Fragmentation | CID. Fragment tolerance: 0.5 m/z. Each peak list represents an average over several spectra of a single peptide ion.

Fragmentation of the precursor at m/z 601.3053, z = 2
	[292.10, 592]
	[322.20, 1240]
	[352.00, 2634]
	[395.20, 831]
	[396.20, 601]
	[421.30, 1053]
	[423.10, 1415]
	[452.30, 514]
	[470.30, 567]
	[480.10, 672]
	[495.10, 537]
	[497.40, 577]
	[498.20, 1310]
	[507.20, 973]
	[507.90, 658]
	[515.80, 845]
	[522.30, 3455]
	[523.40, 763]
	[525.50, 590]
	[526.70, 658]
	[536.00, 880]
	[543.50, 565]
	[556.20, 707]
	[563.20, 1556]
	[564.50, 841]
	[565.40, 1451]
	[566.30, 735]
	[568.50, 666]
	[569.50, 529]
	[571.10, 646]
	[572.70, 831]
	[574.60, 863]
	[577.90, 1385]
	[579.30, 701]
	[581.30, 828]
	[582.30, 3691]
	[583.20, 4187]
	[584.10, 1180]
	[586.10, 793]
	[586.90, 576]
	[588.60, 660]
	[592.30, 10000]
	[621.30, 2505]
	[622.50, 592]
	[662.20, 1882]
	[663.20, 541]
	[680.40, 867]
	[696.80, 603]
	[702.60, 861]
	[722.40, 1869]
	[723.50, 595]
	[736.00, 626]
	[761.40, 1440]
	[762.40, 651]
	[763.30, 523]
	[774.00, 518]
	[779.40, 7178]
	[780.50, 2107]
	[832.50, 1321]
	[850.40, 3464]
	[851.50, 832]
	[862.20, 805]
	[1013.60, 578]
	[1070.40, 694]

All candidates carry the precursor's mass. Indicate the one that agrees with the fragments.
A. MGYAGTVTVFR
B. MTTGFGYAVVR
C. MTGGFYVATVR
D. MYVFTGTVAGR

Choose A, MGYAGTVTVFR. Matching b and y ions: 16 for A, 2 for B, 2 for C and 2 for D.

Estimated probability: 99%
Ion assignments: 592.30 -> precursor-H2O^2, 779.40 -> y7, 850.40 -> y8, 522.30 -> y4, 352.00 -> b3, 621.30 -> y5, 780.50 -> y7 13C, 662.20 -> b7-H2O, 722.40 -> y6, 563.20 -> b6-H2O, 761.40 -> y7-H2O, 423.10 -> b4, 832.50 -> y8-H2O, 322.20 -> y2, 421.30 -> y3, 507.20 -> y9^2, 536.00 -> y10^2, 680.40 -> b7, 851.50 -> y8 13C, 395.20 -> a4, 581.30 -> b6, 523.40 -> y4 13C, 480.10 -> b5, 723.50 -> y6 13C, 1013.60 -> y9, 663.20 -> b7-H2O 13C